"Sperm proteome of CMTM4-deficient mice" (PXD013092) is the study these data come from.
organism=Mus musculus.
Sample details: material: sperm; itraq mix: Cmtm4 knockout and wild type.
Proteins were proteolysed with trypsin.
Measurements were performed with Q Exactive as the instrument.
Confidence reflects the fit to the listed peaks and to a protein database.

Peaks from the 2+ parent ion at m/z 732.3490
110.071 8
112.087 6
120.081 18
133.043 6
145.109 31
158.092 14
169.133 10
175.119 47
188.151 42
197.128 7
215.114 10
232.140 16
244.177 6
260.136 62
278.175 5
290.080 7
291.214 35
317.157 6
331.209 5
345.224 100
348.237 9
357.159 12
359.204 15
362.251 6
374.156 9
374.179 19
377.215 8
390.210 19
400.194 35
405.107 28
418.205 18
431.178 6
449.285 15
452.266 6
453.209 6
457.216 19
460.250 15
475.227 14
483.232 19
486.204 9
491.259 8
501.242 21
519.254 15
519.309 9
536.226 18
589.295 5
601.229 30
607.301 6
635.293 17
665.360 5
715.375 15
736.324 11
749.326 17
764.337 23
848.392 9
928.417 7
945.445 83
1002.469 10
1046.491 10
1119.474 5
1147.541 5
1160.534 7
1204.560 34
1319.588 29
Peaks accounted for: 175.119 [y1 +R], 232.140 [y2 +G], 345.224 [y3 +I], 460.250 [y4 +D], 589.295 [y5 +E], 749.326 [y6 +C(+57.02)], 848.392 [y7 +V], 945.445 [y8 +P], 1046.491 [y9 +T], 1147.541 [y10 +T], 1204.560 [y11 +G], 260.136 [b1 +(+144.10)-D], 317.157 [b2 +G], 418.205 [b3 +T], 519.254 [b4 +T], 715.375 [b6 +PV], 1119.474 [b9 +C(+57.02)ED], 158.092 [y1-NH3], 215.114 [y2-NH3], 928.417 [y8-NH3], 400.194 [b3-H2O], 501.242 [b4-H2O], 390.210 [a3], 491.259 [a4], 169.133 [int(PV-CO)], 197.128 [int(PV)], 290.080 [int(C(+57.02)E)], 357.159 [int(PVC(+57.02))], 405.107 [int(C(+57.02)ED)], 486.204 [int(PVC(+57.02)E)], 601.229 [int(PVC(+57.02)ED)], 112.087 [imm. R-NH3], 133.043 [imm. C(cam)], 145.109 [intact tag]
Proposed peptides: {"(+144.10)-DGTTPVC(+57.02)EDIGR": 0.99}
Mods: an iTRAQ 4-plex tag on the N-terminus and carbamidomethylation on C7
Formula: C56[13C]3H98N17[15N]O23S
Mass error: -0.6 ppm
Share of listed intensity explained: 64%
Backbone bonds with an ion: 11 of 11
Protein match: Cytochrome b-c1 complex subunit 1, mitochondrial (Uqcrc1, Q9CZ13)
Residues: 404-415
Protein's organism: Mus musculus
Cleavage: one end was not made by the enzyme
Residues the ladder does not order: none